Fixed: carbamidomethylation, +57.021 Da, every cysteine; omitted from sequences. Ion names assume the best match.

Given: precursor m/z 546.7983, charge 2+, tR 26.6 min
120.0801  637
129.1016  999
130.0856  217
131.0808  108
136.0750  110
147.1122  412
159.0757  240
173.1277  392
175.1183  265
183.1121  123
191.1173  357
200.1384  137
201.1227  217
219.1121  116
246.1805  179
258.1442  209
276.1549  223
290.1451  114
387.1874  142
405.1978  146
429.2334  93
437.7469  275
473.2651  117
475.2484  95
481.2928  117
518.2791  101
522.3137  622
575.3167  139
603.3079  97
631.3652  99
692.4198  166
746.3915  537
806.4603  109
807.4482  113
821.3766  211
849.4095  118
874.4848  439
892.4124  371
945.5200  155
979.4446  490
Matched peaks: {"120.0801": "Imm-F", "129.1016": "y_1-H2O+", "130.0856": "y_1-NH3+", "147.1122": "y_1+", "191.1173": "a_2+", "200.1384": "int(AK)", "219.1121": "b_2+", "258.1442": "y_2-H2O+", "276.1549": "y_2+", "387.1874": "y_3-H2O+", "405.1978": "y_3+", "429.2334": "y_7-NH3++", "437.7469": "y_7++", "473.2651": "y_8++", "518.2791": "y_4+", "575.3167": "b_5+", "631.3652": "y_5+", "746.3915": "y_6+", "874.4848": "y_7+", "945.5200": "y_8+"}
Leading candidate: FAKDLIEEK 99%
Mods: none | Chemical formula: C50H81N11O16 | Bonds covered: 8 of 8 | Source protein: Mg-chelatase subunit ChlI-like protein (Fjoh_4336, A5FBS5) | Residues: 109-117 | Precursor neutral mass: 1091.582 Da | Order not fixed by the main ion series: none

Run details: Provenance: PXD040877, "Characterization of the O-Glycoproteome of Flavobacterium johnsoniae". The specimen is from Flavobacterium johnsoniae UW101. Conditions of this sample: strain: UW101; extract: SDS-PAGE gel bands, trypsin digest. Proteolysis was carried out with trypsin. Analysis was carried out on Orbitrap Fusion Lumos.